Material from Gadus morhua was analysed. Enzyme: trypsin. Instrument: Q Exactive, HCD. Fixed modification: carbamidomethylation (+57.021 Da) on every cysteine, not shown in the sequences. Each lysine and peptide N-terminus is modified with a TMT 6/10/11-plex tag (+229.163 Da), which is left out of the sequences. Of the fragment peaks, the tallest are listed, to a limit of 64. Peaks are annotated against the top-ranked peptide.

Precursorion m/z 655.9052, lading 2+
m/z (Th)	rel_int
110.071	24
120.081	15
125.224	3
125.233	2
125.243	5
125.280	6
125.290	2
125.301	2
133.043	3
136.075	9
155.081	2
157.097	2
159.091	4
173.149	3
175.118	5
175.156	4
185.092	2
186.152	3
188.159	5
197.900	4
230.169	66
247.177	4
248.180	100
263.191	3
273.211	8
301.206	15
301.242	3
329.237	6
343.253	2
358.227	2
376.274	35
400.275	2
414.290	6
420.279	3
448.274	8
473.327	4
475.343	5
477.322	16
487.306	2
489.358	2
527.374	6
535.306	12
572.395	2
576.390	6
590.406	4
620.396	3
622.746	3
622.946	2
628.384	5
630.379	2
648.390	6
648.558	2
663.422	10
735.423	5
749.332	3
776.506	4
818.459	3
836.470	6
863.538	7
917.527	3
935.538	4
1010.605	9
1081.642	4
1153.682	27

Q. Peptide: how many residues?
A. The peptide is 8 residues long.

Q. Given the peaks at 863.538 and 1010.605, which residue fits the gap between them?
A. The two peaks differ by 147.067; this matches phenylalanine (F), residue mass 147.068.

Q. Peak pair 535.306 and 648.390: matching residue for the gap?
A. The separation is 113.084, consistent with leucine or isoleucine (L/I) at residue mass 113.084.

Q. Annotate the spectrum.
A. 376.274 (y1); 475.343 (y2); 576.390 (y3); 663.422 (y4); 776.506 (y5); 863.538 (y6); 1010.605 (y7); 301.206 (b1); 448.274 (b2); 535.306 (b3); 648.390 (b4); 735.423 (b5); 836.470 (b6); 935.538 (b7); 630.379 (b4-H2O); 818.459 (b6-H2O); 917.527 (b7-H2O); 273.211 (a1); 420.279 (a2); 620.396 (a4); 120.081 (Imm-F); 230.169 (tag ion)

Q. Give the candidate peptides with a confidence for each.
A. AFSLSTVK
Assignment confidence: 0.99